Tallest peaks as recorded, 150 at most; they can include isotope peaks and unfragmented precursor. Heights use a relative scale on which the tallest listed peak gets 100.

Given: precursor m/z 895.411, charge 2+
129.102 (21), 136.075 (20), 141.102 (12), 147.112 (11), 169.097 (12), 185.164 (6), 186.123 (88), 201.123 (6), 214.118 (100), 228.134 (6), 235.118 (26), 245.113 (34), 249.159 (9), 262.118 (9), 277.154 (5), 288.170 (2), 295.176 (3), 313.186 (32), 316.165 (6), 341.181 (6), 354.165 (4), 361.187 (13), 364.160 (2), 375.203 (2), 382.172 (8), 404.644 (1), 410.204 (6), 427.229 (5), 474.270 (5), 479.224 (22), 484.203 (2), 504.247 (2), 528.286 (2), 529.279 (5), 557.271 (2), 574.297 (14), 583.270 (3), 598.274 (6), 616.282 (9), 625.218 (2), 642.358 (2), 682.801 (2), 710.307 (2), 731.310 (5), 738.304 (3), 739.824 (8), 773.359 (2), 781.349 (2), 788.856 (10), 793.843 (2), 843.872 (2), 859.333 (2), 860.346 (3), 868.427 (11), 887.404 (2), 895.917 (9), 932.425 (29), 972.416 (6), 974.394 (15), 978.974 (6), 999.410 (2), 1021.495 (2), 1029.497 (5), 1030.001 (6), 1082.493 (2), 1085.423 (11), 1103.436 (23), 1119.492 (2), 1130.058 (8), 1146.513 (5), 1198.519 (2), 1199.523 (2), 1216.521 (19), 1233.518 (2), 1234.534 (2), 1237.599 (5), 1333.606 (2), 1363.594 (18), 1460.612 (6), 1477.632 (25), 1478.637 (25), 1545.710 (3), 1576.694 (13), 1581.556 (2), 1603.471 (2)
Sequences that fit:
- NVVNFLENEDHPHPE | firm
PTMs: none
Chemical formula: C78H112N22O27
Explained intensity: 67%
Backbone bonds with an ion: 12 of 14
Observed mass: 1788.807 Da
Annotated peaks: 245.113 -> y2 | 382.172 -> y3 | 479.224 -> y4 | 616.282 -> y5 | 731.310 -> y6 | 860.346 -> y7 | 974.394 -> y8 | 1103.436 -> y9 | 1216.521 -> y10 | 1363.594 -> y11 | 1477.632 -> y12 | 1576.694 -> y13 | 788.856 -> y13 2+ | 214.118 -> b2 | 313.186 -> b3 | 427.229 -> b4 | 574.297 -> b5 | 1545.710 -> b13 | 773.359 -> b13 2+ | 364.160 -> y3-H2O | 598.274 -> y5-H2O | 1085.423 -> y9-H2O | 1198.519 -> y10-H2O | 1460.612 -> y12-NH3 | 295.176 -> b3-H2O | 410.204 -> b4-NH3 | 557.271 -> b5-NH3 | 186.123 -> a2 | 235.118 -> int HP | 262.118 -> int NF | 361.187 -> int VNF | 375.203 -> int NFL | 474.270 -> int VNFL | 504.247 -> int NFLE | 1199.523 -> y10-H2O 13C | 1478.637 -> y12 13C

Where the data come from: Material from Bos taurus was analysed. Recorded for this sample: material: rumen fluid; extract: SDS lysate, in-gel tryptic digest. Digested with trypsin. What were the spectra measured on? Q Exactive HF.